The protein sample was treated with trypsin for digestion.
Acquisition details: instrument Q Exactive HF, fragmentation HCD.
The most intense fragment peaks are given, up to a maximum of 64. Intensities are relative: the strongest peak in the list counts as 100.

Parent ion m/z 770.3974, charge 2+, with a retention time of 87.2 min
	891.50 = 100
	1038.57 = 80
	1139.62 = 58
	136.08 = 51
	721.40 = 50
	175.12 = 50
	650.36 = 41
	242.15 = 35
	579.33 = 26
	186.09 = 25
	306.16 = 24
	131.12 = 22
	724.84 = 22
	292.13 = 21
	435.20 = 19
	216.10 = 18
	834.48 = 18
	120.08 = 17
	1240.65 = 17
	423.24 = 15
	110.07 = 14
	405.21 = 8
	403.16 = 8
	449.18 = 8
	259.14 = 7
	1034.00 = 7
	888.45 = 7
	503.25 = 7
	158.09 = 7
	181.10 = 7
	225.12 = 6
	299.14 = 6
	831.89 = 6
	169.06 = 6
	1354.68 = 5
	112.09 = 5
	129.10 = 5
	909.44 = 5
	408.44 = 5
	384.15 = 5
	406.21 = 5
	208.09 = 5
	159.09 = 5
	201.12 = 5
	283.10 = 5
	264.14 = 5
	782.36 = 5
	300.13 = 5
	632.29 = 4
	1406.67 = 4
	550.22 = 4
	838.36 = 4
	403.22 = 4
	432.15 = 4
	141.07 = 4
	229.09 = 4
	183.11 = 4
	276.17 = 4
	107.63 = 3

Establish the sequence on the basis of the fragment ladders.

From precursor m/z 770.3974 and charge 2+, the neutral mass comes to 1538.780 Da.

We read the y series from the C-terminus, starting from water plus a proton (19.018):
y1 175.12: +156.10 = R
y2 276.17: +101.05 = T
y3 423.24: +147.07 = F
y ion 579.33: +156.09 = a gap that may be R, or G + V (this step gives no order)
y ion 650.36: +71.03 = A
y ion 721.40: +71.04 = A
y ion 834.48: +113.08 = L/I
y ion 891.50: +57.02 = G
y ion 1038.57: +147.07 = F
y ion 1139.62: +101.05 = T
y ion 1240.65: +101.03 = T
MH+ minus the last y ion: 299.14 = residues left unassigned

Beginning at a proton (1.007), read the b ions from the N-terminus:
b2 186.09: +185.08 = a gap that may be A + N, or G + Q (this step gives no order)
b3 300.13: +114.04 = N

Reading, N- to C-terminus: [185.08]NTTFGLAA[156.09]FTR (unresolved stretches are given as masses). Mass does not tell L from I, so L stands for either.

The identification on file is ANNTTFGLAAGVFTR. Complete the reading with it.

- AN: calculated 185.080, observed 185.08
- GV: calculated 156.090, observed 156.09
The whole peptide comes to 1538.784 Da, against 1538.780 measured.

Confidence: near certain
Marked peaks: 175.12 is y1 | 276.17 is y2 | 423.24 is y3 | 579.33 is y5 | 650.36 is y6 | 721.40 is y7 | 834.48 is y8 | 891.50 is y9 | 1038.57 is y10 | 1139.62 is y11 | 1240.65 is y12 | 186.09 is b2 | 300.13 is b3 | 259.14 is y2-NH3 | 406.21 is y3-NH3 | 169.06 is b2-NH3 | 283.10 is b3-NH3 | 384.15 is b4-NH3 | 158.09 is a2 | 216.10 is internal NT | 229.09 is internal NN | 242.15 is internal GLA | 405.21 is internal GVFT | 112.09 is imm(R-NH3) | 120.08 is imm(F)